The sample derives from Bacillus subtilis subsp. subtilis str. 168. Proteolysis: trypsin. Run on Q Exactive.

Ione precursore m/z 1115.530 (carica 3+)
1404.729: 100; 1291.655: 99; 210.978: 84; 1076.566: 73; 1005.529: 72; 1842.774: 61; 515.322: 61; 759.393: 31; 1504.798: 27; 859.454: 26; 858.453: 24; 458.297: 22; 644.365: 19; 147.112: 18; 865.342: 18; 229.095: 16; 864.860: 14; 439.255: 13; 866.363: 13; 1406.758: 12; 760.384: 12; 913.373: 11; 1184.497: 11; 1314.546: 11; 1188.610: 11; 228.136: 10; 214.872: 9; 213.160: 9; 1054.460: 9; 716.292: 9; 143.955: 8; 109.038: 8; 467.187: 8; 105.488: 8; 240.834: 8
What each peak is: 147.112 y1; 213.160 int. LV; 228.136 int. NL; 229.095 int. NN; 458.297 y4; 515.322 y5; 644.365 y6; 759.393 y7; 858.453 y8; 859.454 y8 isotope; 864.860 b16++; 1005.529 y9; 1054.460 b10; 1076.566 y10; 1291.655 y12; 1314.546 b12; 1404.729 y13
Best hit: SAIAN(-17.03)AEHNYEMDANNLVISQAFVDEGPTLK
ID confidence: 15%
Also possible: SAIANAEHN(-17.03)YEMDANNLVISQAFVDEGPTLK (15%)
These differ only in where the modification sits.